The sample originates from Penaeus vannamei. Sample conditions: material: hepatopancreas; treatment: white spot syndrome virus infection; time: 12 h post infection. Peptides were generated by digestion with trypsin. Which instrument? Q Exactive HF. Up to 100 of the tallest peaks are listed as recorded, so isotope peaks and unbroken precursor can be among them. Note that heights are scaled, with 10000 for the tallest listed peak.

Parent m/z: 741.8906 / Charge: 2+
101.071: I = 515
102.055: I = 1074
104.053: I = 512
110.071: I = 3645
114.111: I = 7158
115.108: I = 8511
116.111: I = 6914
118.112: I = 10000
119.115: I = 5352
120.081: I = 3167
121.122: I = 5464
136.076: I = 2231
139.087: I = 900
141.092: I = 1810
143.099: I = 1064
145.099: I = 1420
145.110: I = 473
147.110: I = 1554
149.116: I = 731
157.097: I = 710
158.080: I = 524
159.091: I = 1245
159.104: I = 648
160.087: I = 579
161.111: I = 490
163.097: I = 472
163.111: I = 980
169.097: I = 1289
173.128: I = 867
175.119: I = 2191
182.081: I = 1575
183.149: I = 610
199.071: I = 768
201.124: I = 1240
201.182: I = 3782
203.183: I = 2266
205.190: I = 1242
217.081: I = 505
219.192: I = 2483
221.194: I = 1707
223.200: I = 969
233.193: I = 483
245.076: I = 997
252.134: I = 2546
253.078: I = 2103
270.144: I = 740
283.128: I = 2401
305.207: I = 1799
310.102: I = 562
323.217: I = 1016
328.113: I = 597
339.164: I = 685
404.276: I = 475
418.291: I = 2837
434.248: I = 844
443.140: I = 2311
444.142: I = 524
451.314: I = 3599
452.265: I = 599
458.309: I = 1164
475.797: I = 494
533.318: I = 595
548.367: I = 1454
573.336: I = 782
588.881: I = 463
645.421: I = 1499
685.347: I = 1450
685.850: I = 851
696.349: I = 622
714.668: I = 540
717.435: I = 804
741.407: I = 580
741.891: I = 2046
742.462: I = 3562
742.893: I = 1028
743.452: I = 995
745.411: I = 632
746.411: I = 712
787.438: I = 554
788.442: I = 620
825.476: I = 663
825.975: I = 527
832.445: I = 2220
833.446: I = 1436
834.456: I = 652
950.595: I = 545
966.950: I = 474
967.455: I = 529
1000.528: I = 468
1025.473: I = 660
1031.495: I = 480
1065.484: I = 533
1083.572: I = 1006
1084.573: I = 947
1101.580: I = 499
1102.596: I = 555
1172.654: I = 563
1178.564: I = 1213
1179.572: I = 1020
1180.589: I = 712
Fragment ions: E immonium 102.055, reporter 114.111, reporter 115.108, reporter 116.111, reporter 118.112, reporter 119.115, reporter 121.122, y4 458.309, y5 573.336, b3 696.349, precursor++ 741.891, y7 787.438, b6 1025.473, y9 1031.495
Suggested sequence: (+304.21)-FEDVDDVARI (confidence 0.80)
Precursor neutral mass: 1481.767 Da